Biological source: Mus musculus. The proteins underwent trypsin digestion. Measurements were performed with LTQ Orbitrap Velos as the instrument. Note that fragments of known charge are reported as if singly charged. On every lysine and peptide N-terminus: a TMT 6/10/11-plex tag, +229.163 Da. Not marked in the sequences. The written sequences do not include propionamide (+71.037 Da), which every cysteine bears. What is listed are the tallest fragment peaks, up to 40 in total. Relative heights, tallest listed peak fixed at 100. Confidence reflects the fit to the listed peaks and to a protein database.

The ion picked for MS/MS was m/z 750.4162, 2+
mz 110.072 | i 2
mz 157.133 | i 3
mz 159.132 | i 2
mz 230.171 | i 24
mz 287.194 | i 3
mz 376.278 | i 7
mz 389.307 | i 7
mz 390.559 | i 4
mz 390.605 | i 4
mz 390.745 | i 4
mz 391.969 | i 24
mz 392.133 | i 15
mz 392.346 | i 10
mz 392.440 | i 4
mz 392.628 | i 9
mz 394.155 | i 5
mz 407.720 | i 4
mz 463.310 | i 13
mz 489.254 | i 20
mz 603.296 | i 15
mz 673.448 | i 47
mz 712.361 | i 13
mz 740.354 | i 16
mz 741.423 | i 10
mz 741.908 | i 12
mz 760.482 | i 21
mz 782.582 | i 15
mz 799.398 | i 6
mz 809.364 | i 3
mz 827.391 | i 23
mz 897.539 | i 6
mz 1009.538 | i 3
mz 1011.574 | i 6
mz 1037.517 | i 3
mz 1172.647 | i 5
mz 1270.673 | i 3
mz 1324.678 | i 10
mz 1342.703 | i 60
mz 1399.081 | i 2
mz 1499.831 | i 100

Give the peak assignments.
- 110.072: immonium H
- 230.171: intact tag
- 287.194: b1
- 376.278: y1
- 463.310: y2
- 489.254: b3
- 603.296: b4
- 673.448: y4
- 712.361: a5
- 740.354: b5
- 741.908: precursor-NH3(2+)
- 760.482: y5
- 799.398: a6
- 827.391: b6
- 897.539: y6
- 1009.538: a8
- 1011.574: y7
- 1037.517: b8
- 1499.831: precursor

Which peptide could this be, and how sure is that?
1. GSDNHSPISK, probability 0.99